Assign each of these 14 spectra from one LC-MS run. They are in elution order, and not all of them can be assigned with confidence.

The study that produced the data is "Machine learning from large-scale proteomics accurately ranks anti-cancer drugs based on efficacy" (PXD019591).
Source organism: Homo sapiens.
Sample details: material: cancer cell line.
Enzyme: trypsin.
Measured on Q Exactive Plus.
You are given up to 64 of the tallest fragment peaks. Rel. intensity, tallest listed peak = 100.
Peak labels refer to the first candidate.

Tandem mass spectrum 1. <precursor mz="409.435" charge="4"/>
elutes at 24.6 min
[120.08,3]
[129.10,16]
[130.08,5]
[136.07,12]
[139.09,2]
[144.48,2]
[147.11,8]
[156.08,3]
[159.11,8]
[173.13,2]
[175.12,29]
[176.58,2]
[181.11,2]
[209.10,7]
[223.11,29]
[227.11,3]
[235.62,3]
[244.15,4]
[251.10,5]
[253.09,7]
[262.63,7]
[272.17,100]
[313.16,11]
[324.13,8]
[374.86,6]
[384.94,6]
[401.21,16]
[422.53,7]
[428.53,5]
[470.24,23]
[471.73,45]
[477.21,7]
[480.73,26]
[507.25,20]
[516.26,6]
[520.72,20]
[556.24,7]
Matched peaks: y2+ 272.17, b8-H3PO4++ 471.73, y1+ 175.12, y8++ 507.25, b8++ 520.72, b3-H3PO4+ 313.16, int. DAH 324.13, b9++ 556.24, int. AH 209.10, y4++ 262.63, int. HD 253.09, precursor-H3PO4++++ 384.94, b2-NH3+ 227.11, immonium F 120.08, int. AH-CO 181.11
Call: SRS(ph)PNRFDAHDPR 90% or S(ph)RSPNRFDAHDPR 10%
PTMs: phosphorylation on S3 | Bonds covered: 5 of 12 | Neutral mass: 1633.711 Da

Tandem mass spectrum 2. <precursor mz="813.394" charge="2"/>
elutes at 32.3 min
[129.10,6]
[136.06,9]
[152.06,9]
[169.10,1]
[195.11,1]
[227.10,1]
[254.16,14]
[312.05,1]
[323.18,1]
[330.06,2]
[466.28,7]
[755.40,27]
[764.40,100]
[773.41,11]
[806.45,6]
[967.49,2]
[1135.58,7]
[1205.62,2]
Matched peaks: precursor-H3PO4++ 764.40, b2+ 254.16, y4+ 466.28, y8+ 806.45, y12+ 1205.62, b3-H3PO4+ 323.18, int. EP 227.10, int. PP 195.11
Call: RPS(ph)VNGEPGSVPPPR 90%
PTMs: phosphorylation on S3 | Bonds covered: 4 of 14 | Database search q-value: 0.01 | Neutral mass: 1624.773 Da

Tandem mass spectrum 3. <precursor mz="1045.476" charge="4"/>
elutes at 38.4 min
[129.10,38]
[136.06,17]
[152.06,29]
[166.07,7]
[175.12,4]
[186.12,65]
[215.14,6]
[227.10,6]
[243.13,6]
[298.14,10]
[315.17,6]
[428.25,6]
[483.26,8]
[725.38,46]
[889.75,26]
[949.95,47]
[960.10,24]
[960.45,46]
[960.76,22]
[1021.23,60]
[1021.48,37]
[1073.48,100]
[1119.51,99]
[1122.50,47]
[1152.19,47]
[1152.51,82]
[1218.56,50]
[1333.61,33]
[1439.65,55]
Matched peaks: y18++ 1073.48, y25++ 1439.65, y30+++ 1152.19, y16++ 949.95, y25+++ iso1 960.45, b7+ 725.38, y23+++ 889.75, y25+++ 960.10, int. PEA 298.14, a2+ 215.14, b4+ 428.25, int. EGK 315.17, b2+ 243.13, y1+ 175.12
Call: IEGKPEAPPSQS(ph)PNPSTHVC(cam)SPSPMLSERPQNNC(cam)VNR 45% or IEGKPEAPPS(ph)QSPNPSTHVC(cam)SPSPMLSERPQNNC(cam)VNR 15%
Neutral mass: 4177.875 Da

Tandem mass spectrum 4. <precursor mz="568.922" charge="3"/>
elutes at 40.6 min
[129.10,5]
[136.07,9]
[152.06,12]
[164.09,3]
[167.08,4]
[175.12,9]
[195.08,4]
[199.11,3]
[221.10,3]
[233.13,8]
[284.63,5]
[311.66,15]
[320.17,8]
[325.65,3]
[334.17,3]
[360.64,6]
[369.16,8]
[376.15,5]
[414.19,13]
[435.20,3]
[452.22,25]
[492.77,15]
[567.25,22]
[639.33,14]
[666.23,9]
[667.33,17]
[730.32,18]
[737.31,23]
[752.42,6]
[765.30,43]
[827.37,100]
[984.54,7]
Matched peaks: y6+ 827.37, b6+ 765.30, y3+ 452.22, a6+ 737.31, y4+ 567.25, y5+ 730.32, b6-H3PO4+ 667.33, y6++ 414.19, b5+ 666.23, y1+ 175.12, b5-H3PO4++ 284.63, int. PYD 376.15, b6-H3PO4++ 334.17, y3-NH3+ 435.20
Call: NRNS(ph)NVIPYDYNR 99%
PTMs: phosphorylation on S4 | Bonds covered: 7 of 12 | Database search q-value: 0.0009 | Neutral mass: 1703.744 Da

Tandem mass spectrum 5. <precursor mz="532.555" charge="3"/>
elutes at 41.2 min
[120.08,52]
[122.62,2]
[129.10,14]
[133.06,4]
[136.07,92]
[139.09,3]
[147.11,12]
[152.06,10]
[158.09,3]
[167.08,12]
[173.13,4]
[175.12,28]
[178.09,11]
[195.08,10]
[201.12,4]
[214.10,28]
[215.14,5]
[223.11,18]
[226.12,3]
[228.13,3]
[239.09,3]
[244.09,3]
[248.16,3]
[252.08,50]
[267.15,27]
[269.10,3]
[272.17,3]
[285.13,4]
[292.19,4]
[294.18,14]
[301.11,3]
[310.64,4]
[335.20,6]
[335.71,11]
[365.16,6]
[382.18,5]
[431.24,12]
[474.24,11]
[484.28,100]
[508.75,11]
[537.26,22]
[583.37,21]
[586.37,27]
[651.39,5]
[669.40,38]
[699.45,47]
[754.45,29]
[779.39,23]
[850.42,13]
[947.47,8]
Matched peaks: immonium Y 136.07, immonium F 120.08, y10-H3PO4++ 537.26, a2+ 223.11, y2+ 294.18, y1-H2O+ 129.10, y7+ 850.42, y1+ 147.11, y3+ 431.24, y8++ 474.24, y9-H3PO4++ 508.75, y8+ 947.47
Call: YSSSGS(ph)PANSFHFK 98%
PTMs: phosphorylation on S6 | Bonds covered: 5 of 13 | Neutral mass: 1594.643 Da

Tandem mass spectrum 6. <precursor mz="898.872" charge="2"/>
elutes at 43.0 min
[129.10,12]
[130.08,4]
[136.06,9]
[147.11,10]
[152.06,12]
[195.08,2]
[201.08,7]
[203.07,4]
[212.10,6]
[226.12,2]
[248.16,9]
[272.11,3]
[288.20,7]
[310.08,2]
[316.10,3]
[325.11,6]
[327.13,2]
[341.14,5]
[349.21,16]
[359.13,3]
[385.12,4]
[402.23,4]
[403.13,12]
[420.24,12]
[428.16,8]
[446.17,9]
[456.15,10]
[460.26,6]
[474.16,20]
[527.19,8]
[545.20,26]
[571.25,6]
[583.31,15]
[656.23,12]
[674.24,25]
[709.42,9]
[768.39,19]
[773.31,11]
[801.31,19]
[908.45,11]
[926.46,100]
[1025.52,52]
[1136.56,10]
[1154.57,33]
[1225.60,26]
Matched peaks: y9+ 926.46, y10+ 1025.52, y11+ 1154.57, y12+ 1225.60, b6-H3PO4+ 545.20, b7-H3PO4+ 674.24, b5-H3PO4+ 474.16, y7+ 768.39, y3+ 349.21, y5+ 583.31, y4+ 420.24, y1-H2O+ 129.10, b4-H3PO4+ 403.13, b8-H3PO4+ 773.31, y9-H2O+ 908.45, y11-H2O+ 1136.56, y1+ 147.11, y2+ 248.16, y4-H2O+ 402.23, b2+ 203.07, y1-NH3+ 130.08, b3-H2O+ 316.10, int. S(ph)AA 310.08
Call: DSMS(ph)AAEVGTGQYATTK 95%
PTMs: phosphorylation on S4 | Bonds covered: 11 of 16 | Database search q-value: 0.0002 | Neutral mass: 1795.729 Da

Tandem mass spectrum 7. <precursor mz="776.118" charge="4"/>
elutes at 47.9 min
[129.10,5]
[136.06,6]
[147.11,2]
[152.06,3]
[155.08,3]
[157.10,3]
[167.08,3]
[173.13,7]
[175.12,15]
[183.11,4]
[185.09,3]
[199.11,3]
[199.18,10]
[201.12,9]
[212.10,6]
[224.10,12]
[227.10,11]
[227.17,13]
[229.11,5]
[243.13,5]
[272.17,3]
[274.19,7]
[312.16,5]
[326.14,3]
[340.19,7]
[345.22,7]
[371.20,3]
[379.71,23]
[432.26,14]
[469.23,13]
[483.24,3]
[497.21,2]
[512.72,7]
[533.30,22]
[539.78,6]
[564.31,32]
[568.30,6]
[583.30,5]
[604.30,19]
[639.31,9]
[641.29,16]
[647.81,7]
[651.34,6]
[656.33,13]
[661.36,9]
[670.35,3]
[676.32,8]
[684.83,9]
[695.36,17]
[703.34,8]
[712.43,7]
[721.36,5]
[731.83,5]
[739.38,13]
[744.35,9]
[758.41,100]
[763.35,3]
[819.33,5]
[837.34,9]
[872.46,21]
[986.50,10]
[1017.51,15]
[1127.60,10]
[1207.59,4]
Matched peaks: y7+ 758.41, y7++ 379.71, y5+ 533.30, y8+ 872.46, b12-H3PO4++ 604.30, y1+ 175.12, y4+ 432.26, b8-H3PO4+ 739.38, int. PEIE 469.23, b3-H3PO4+ 224.10, int. PE 227.10, y9+ 986.50, b14-H2O++ 744.35, b8+ 837.34, y13++ 684.83, int. VT 201.12, y6+ 661.36, y13-NH3++ 676.32, y3+ 345.22, int. VT-CO 173.13, int. PEI 340.19, y2+ 274.19, y12-NH3++ 647.81, int. PEIEV 568.30, b11-H3PO4++ 539.78, int. PN 212.10, b8-H2O+ 819.33, int. EI 243.13, b12-H3PO4+ 1207.59, int. VT-H2O 183.11, b2-H3PO4+ 167.08, int. PG 155.08, b10-H3PO4++ 483.24, y7-NH3++ 371.20, int. PE-CO 199.11, int. PNN 326.14
Call: S(ph)PGSNSKVPEIEVTVEGPNNNNPQTSAVR 55% or SPGSNS(ph)KVPEIEVTVEGPNNNNPQTSAVR 25% or SPGS(ph)NSKVPEIEVTVEGPNNNNPQTSAVR 20%
Neutral mass: 3100.443 Da

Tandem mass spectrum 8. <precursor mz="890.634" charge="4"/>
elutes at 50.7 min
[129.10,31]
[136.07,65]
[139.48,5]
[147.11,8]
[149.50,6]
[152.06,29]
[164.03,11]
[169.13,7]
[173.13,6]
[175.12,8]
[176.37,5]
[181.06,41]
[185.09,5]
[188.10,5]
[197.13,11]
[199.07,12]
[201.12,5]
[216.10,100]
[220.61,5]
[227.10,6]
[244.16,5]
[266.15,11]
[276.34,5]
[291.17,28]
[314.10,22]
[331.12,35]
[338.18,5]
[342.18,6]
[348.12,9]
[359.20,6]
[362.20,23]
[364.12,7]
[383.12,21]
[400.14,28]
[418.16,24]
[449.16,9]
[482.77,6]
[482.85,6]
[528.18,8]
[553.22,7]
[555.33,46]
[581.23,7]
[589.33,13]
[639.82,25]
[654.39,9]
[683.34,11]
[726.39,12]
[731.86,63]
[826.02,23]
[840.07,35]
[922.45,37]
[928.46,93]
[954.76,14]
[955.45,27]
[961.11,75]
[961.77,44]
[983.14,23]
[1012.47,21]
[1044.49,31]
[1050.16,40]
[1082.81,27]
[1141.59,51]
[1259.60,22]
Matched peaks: b2+ 216.10, y14++ 731.86, y11+ 1141.59, b3+ 331.12, y1-H2O+ 129.10, y3+ 291.17, b4-H2O+ 400.14, y12++ 639.82, b4+ 418.16, y4+ 362.20, y24-H3PO4++ 1259.60, b3-NH3+ 314.10, y6+ 589.33, b2-NH3+ 199.07, y7+ 726.39, y13++ 683.34, y1+ 147.11, int. PVS(ph) 364.12, a2+ 188.10
Call: SQDSYPVS(ph)PRPFSS(ph)PSMSPSHGMNIHNLASGK 25% or SQDSYPVS(ph)PRPFSSPSMS(ph)PSHGMNIHNLASGK 25% or SQDSYPVSPRPFSS(ph)PSMS(ph)PSHGMNIHNLASGK 10% or SQDSYPVS(ph)PRPFSSPS(ph)MSPSHGMNIHNLASGK 10%
Neutral mass: 3558.507 Da

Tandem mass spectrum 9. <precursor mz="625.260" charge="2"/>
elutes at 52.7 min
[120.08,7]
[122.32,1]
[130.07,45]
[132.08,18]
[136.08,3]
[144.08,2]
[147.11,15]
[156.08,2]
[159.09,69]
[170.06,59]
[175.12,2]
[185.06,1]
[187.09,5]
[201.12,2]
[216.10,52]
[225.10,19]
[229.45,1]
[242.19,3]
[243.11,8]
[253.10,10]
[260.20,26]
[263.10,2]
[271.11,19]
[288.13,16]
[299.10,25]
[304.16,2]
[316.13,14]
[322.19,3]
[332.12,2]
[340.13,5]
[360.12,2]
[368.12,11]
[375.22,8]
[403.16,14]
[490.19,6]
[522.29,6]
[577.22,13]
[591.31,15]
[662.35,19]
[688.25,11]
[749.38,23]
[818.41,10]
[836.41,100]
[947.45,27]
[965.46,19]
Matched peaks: y8-H3PO4+ 836.41, immonium W 159.09, y2+ 260.20, y7-H3PO4+ 749.38, y6-H3PO4+ 662.35, y9-H3PO4+ 965.46, a2+ 288.13, y5-H3PO4+ 591.31, y1+ 147.11, b3+ 403.16, b2+ 316.13, y3+ 375.22, immonium F 120.08, y4+ 522.29, b4+ 490.19, y2-H2O+ 242.19, int. FD 263.10
Call: WESSAS(ph)FDLK 99%
PTMs: phosphorylation on S6 | Bonds covered: 7 of 9 | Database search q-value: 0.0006 | Neutral mass: 1248.505 Da

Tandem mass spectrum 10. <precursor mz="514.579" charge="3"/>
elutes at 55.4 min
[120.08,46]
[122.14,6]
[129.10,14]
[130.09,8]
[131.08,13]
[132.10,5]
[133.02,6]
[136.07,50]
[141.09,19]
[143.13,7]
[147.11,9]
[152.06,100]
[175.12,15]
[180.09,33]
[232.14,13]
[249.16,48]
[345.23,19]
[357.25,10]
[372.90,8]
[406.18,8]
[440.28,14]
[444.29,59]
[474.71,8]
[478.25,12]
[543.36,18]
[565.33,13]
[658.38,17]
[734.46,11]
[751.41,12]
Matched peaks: y4+ 444.29, y3+ 345.23, y5+ 543.36, y6+ 658.38, y1+ 175.12, y2+ 232.14
Call: S(ph)ASTDLGTADVVLGR 30% or SAS(ph)TDLGTADVVLGR 25% or SASTDLGT(ph)ADVVLGR 25% or SAST(ph)DLGTADVVLGR 10%
Neutral mass: 1540.715 Da

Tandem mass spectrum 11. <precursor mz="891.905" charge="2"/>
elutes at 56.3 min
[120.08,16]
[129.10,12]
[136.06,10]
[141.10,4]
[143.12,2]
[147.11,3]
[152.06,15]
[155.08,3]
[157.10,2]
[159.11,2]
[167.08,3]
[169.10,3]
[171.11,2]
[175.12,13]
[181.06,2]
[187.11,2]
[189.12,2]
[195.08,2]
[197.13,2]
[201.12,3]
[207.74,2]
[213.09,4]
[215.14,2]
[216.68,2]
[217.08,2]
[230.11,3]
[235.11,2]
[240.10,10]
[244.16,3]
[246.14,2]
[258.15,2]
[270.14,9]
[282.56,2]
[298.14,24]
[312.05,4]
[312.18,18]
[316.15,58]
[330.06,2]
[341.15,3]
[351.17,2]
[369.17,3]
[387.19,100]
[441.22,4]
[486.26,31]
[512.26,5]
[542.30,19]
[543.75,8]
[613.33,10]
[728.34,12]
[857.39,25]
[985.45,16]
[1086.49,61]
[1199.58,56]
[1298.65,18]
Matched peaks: b4+ 387.19, y9-H3PO4+ 1086.49, b3+ 316.15, y10-H3PO4+ 1199.58, b5+ 486.26, y7-H3PO4+ 857.39, b3-H2O+ 298.14, y2+ 312.18, y11-H3PO4+ 1298.65, y8-H3PO4+ 985.45, immonium F 120.08, y1+ 175.12, y6-H3PO4+ 728.34, y9-H3PO4++ 543.75, y4+ 512.26, y3+ 441.22, b4-H2O+ 369.17, int. SV-H2O 169.10, int. TQ 230.11, int. SV 187.11, int. LT 215.14, int. LT-H2O 197.13, int. SV-CO 159.11, int. SVA 258.15, b2+ 217.08, int. VA 171.11, int. VA-CO 143.12
Call: (ac)-SSVAVLTQES(ph)FAEHR 99%
PTMs: acetylation on the N-terminus and phosphorylation on S10 | Bonds covered: 8 of 14 | Neutral mass: 1781.795 Da

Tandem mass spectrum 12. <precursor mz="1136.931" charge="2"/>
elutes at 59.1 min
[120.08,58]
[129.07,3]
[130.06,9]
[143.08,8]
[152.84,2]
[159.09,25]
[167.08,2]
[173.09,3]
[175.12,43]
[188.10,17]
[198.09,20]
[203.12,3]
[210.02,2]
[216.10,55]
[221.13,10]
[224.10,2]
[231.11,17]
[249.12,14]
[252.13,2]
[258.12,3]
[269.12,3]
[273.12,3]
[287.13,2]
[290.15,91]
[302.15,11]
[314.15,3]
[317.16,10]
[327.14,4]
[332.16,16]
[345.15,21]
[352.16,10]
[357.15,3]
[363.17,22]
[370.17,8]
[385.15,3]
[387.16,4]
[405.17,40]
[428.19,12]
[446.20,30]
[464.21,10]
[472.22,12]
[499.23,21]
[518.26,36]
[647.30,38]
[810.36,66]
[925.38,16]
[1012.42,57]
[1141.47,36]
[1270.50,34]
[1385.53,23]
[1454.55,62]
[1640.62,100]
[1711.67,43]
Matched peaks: y13-H3PO4+ 1640.62, y2+ 290.15, y6+ 810.36, y12-H3PO4+ 1454.55, immonium F 120.08, y8+ 1012.42, b2+ 216.10, y1+ 175.12, y14-H3PO4+ 1711.67, y3+ 405.17, y5+ 647.30, y9+ 1141.47, y4+ 518.26, y10+ 1270.50, b4-H2O+ 446.20, immonium W 159.09, y11+ 1385.53, b3+ 363.17, b3-H2O+ 345.15, b2-H2O+ 198.09, a2+ 188.10, int. TF-H2O 231.11, y7+ 925.38, int. TF 249.12, b4+ 464.21, int. TF-CO 221.13, y3-H2O+ 387.16, int. TA 173.09, y2-NH3+ 273.12, int. AW 258.12
Call: NTFTAWS(ph)DEESDYEIDDR 99%
PTMs: phosphorylation on S7 | Bonds covered: 14 of 17 | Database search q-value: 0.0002 | Neutral mass: 2271.847 Da

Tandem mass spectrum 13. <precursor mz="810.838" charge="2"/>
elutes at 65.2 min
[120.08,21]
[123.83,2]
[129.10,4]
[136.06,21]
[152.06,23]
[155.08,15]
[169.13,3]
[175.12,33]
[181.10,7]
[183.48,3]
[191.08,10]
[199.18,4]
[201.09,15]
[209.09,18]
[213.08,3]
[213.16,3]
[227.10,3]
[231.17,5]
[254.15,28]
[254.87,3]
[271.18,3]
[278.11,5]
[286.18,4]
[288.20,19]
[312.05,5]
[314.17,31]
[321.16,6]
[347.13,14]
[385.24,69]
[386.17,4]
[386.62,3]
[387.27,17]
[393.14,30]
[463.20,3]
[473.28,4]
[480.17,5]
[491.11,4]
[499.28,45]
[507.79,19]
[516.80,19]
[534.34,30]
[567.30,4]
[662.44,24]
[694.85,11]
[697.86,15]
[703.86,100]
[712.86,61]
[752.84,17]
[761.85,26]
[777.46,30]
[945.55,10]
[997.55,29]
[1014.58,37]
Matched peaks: y1+ 175.12, y6+ 777.46, b4-H3PO4+ 393.14, y4+ 534.34, precursor-H3PO4++ 761.85, y5+ 662.44, immonium F 120.08, y2+ 288.20, y9-H3PO4++ 516.80, b2+ 209.09, y3+ 387.27, b2-H2O+ 191.08, y8-H3PO4+ 945.55, a2+ 181.10, b3-H3PO4+ 278.11, b5-H3PO4+ 480.17, y8-H3PO4++ 473.28, b4+ 491.11, y2-NH3+ 271.18
Call: (pyro)-QPS(ph)DSS(ph)VDKFVLR 98%
PTMs: cyclisation to pyroglutamate on the N-terminus, phosphorylation on S3 and phosphorylation on S6 | Bonds covered: 8 of 12 | Neutral mass: 1619.661 Da

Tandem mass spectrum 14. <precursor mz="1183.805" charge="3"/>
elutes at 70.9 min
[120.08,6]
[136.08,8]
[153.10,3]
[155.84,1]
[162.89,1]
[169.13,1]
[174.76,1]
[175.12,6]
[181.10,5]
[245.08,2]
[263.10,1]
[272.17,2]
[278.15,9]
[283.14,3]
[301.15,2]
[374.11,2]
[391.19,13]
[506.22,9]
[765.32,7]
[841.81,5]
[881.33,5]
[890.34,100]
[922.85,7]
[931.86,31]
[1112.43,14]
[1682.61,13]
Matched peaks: y15++ 890.34, y16-H3PO4++ 931.86, y9+ 1112.43, y14+ 1682.61, y3+ 391.19, y4+ 506.22, immonium Y 136.08, y6+ 765.32, immonium F 120.08, y1+ 175.12, y15-H2O++ 881.33, y14++ 841.81, a2+ 283.14, int. DE 245.08, int. DEE 374.11, int. TAQ 301.15, int. FD 263.10
Call: YFDEEFTAQMITIT(ph)PPDQDDSMEC(cam)VDSER 75% or YFDEEFT(ph)AQMITITPPDQDDSMEC(cam)VDSER 10% or YFDEEFTAQMIT(ph)ITPPDQDDSMEC(cam)VDSER 5%
Neutral mass: 3548.393 Da